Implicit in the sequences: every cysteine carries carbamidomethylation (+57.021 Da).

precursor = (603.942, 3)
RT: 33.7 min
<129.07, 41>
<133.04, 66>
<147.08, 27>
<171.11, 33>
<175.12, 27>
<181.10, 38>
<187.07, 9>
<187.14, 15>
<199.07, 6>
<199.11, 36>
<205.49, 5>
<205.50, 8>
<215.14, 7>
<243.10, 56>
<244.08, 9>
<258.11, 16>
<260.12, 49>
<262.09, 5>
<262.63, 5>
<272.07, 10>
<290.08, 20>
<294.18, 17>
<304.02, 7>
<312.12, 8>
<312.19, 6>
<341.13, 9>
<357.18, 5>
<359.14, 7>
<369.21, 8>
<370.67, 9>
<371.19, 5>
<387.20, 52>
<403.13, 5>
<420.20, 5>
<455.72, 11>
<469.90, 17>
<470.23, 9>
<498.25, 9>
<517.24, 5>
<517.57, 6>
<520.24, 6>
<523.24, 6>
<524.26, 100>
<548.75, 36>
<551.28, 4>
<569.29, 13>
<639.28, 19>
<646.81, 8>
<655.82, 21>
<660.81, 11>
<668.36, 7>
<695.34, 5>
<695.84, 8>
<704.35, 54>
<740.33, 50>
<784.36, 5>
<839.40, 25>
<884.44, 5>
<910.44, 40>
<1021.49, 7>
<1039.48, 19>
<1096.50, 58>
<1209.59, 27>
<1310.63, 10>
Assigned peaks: 175.12 (y1 +R), 387.20 (y3 +PD), 524.26 (y4 +H), 262.63 (y4²⁺), 639.28 (y5 +D), 740.33 (y6 +T), 370.67 (y6²⁺), 839.40 (y7 +V), 420.20 (y7²⁺), 910.44 (y8 +A), 455.72 (y8²⁺), 1039.48 (y9 +E), 520.24 (y9²⁺), 1096.50 (y10 +G), 548.75 (y10²⁺), 1209.59 (y11 +L), 1310.63 (y12 +T), 655.82 (y12²⁺), 704.35 (y13²⁺ +P), 469.90 (y13³⁺), 784.36 (y14²⁺ +C), 523.24 (y14³⁺), 243.10 (b2 +[Acetyl]-AE), 403.13 (b3 +C), 646.81 (y12-H2O²⁺), 695.34 (y13-H2O²⁺), 171.11 (internal LG), 181.10 (internal PT-H2O), 187.07 (internal GE), 187.14 (internal TL-CO), 199.11 (internal PT), 215.14 (internal TL), 258.11 (internal GEA), 262.09 (internal EC-CO), 272.07 (internal EC-H2O), 290.08 (internal EC), 294.18 (internal PTL-H2O), 312.19 (internal PTL), 341.13 (internal CPT-H2O), 357.18 (internal GEAV), 359.14 (internal CPT), 369.21 (internal PTLG), 371.19 (internal LGEA), 498.25 (internal PTLGE), 569.29 (internal PTLGEA), 133.04 (immonium C(cam))
Candidate peptides:
1. [Acetyl]-AECPTLGEAVTDHPDR (secure, 99%)
Calculated monoisotopic mass: 1808.7999 Da
Intensity explained: 82%
Protein: T-cell leukemia/lymphoma protein 1A (TCL1A, P56279)
Location: 2-17
Observed mass: 1808.804 Da
Stretches of unproven order: A1-E2, P14-D15

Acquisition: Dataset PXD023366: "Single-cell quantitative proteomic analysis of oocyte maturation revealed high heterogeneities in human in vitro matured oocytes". The material is from Homo sapiens. Enzyme used for proteolysis: trypsin. Which instrument and fragmentation? Q Exactive HF and HCD.